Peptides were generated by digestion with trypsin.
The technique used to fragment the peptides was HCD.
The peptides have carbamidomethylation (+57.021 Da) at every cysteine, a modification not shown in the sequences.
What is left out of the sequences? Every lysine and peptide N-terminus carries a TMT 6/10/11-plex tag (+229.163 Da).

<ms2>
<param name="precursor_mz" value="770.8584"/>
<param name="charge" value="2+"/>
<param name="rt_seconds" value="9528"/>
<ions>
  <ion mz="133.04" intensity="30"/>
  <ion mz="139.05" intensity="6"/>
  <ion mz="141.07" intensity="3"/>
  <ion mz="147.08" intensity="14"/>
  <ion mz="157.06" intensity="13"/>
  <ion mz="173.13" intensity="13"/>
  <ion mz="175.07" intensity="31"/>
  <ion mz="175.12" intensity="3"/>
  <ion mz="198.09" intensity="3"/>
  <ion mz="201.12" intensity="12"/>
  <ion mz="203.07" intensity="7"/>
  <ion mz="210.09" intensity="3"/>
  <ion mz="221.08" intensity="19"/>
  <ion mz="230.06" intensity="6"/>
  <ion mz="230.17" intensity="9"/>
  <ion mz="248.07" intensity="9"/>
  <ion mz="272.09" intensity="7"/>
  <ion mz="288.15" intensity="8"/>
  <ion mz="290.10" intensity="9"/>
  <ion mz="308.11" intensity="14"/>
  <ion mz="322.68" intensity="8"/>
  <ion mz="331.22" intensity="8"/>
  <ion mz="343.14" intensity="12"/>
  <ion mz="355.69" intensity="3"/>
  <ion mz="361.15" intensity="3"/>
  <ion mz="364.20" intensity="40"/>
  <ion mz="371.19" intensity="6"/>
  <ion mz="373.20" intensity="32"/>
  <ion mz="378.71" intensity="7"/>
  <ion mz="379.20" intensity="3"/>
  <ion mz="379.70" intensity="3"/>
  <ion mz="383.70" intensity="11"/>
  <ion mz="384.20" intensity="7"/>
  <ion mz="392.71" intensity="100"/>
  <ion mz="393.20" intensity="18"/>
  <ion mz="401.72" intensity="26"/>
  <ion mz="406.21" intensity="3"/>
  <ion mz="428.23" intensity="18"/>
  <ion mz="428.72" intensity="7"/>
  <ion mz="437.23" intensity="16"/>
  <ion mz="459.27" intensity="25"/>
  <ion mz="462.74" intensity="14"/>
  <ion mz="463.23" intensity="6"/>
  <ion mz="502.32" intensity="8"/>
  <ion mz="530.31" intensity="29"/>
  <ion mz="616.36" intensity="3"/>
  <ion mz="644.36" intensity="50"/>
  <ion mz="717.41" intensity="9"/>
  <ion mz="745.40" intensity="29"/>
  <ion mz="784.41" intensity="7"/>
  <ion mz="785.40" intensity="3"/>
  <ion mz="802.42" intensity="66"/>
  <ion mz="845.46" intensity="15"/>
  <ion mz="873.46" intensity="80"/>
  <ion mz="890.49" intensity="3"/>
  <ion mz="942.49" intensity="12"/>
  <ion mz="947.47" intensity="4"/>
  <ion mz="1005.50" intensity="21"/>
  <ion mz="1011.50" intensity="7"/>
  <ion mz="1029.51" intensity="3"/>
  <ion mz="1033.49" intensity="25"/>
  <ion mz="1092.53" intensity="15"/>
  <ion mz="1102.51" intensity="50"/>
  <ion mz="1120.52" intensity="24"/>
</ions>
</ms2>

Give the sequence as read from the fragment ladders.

With a charge of 2+, the precursor at m/z 770.8584 amounts to 1539.702 Da as a neutral molecule.

Stepping through the b ions from the N-terminus, beginning from a proton (1.007):
b1 331.22: +330.21 = T with the terminal +229.16
b2 459.27: +128.05 = Q
b3 530.31: +71.04 = A
b4 644.36: +114.05 = N
b5 745.40: +101.04 = T
b6 802.42: +57.02 = G
b7 873.46: +71.04 = A
b8 1033.49: +160.03 = C(+57.02)
b9 1120.52: +87.03 = S
Subtract the last b ion from the whole peptide (MH+, less water): 402.18 = an open gap

From these steps alone: TQANTGACS<402.18>.

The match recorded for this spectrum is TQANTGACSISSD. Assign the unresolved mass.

- ISSD: calculated 402.175, observed 402.18
The whole peptide comes to 1539.704 Da, against 1539.702 measured.

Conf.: 99%
Annotated peaks: 221.08 is y2, 308.11 is y3, 331.22 is b1, 459.27 is b2, 530.31 is b3, 644.36 is b4, 745.40 is b5, 802.42 is b6, 873.46 is b7, 1033.49 is b8, 1120.52 is b9, 203.07 is y2-H2O, 290.10 is y3-H2O, 784.41 is b6-H2O, 785.40 is b6-NH3, 1102.51 is b9-H2O, 502.32 is a3, 616.36 is a4, 717.41 is a5, 845.46 is a7, 1005.50 is a8, 1092.53 is a9, 147.08 is int(SS-CO), 157.06 is int(SS-H2O), 173.13 is int(SI-CO), 175.07 is int(SS), 201.12 is int(SI), 230.06 is int(CS-H2O), 248.07 is int(CS), 288.15 is int(SIS), 343.14 is int(CSI-H2O), 361.15 is int(CSI), 133.04 is imm. C(cam), 230.17 is intact tag